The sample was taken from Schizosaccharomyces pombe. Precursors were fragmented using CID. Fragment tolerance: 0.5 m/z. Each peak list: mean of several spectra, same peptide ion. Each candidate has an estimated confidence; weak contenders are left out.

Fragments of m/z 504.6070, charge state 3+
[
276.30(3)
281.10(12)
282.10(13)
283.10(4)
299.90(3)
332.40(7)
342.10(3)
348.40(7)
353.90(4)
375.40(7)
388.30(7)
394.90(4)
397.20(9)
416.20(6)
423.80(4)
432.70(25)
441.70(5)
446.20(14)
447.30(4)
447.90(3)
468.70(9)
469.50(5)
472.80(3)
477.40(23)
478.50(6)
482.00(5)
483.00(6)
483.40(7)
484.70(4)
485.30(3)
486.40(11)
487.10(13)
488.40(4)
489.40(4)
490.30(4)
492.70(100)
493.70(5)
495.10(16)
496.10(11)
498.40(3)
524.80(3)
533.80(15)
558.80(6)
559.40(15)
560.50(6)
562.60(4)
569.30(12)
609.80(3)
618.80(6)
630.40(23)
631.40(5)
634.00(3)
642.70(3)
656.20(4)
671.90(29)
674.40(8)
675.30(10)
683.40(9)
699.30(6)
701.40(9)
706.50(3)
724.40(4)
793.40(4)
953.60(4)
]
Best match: HLALDSSSAALAVEK
ID confidence: 99%
Elemental formula: C65H110N18O23; Matched intensity: 36%; Order taken from the database: H1-S7, E14-K15
Interpreted peaks:
394.90 → y8^2
397.20 → b8-H2O^2
432.70 → b9-H2O^2
441.70 → b9^2
446.20 → y4
447.30 → y4 M+1
468.70 → b10-H2O^2 or b10-NH3^2
477.40 → b10^2
533.80 → b11^2
559.40 → y5
560.50 → y5 M+1
569.30 → b12^2
618.80 → b13^2
630.40 → y6
674.40 → b14-H2O^2
683.40 → b14^2 or y7-H2O
701.40 → y7
724.40 → b7
793.40 → b8-H2O
953.60 → b10